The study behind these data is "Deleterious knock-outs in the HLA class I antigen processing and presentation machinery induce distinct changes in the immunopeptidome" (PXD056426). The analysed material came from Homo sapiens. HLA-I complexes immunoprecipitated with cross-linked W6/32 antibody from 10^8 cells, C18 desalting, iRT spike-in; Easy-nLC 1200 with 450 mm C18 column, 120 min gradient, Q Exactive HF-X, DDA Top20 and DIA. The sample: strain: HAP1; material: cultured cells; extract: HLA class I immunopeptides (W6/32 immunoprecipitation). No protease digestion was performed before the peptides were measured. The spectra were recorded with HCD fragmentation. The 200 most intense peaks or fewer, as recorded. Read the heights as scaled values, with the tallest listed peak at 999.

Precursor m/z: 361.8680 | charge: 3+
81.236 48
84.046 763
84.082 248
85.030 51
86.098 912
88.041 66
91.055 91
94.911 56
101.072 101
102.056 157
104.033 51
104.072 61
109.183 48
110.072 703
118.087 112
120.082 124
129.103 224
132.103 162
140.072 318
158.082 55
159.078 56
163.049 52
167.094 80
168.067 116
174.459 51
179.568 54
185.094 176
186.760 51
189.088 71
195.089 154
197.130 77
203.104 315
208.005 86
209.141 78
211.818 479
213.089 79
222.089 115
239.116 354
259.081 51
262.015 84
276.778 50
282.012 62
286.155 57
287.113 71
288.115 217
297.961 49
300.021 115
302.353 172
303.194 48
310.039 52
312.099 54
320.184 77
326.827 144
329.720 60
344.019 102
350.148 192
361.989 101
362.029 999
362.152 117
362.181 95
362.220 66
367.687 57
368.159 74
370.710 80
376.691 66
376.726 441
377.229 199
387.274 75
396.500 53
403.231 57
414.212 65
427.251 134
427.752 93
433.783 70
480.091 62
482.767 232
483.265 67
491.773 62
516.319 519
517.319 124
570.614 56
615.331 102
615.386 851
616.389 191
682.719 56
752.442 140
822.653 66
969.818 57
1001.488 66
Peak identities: 86.098 = Imm-L/I, 615.386 = y5+, 84.046 = Imm-E-H2O, 110.072 = Imm-H, 516.319 = y4+, 376.726 = y6++, 203.104 = a2+, 482.767 = y8-H2O++, 377.229 = y6++ M+1, 350.148 = int(ETH-H2O), 616.389 = y5+ M+1, 132.103 = y1+, 102.056 = Imm-E, 752.442 = y6+, 427.251 = y7++, 517.319 = y4+ M+1, 427.752 = y7++ M+1, 213.089 = b2-H2O+, 387.274 = y3+, 368.159 = int(ETH), 483.265 = y8-H2O++ M+1, 491.773 = y8++
Sequences that fit:
1. TETHVERVL | 0.99
Mods: none
Formula: C46H78N14O16
Monoisotopic mass: 1082.5720 Da
Precursor error: +9.3 ppm
Explained intensity: 47%
Bonds covered: 7 of 8
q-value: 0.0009
Protein match: Tyrosine-protein phosphatase non-receptor type 23 (PTPN23, Q9H3S7)
Position in protein: 1326-1334
Measured neutral mass: 1082.582 Da
Order not shown by the fragments: R7-V8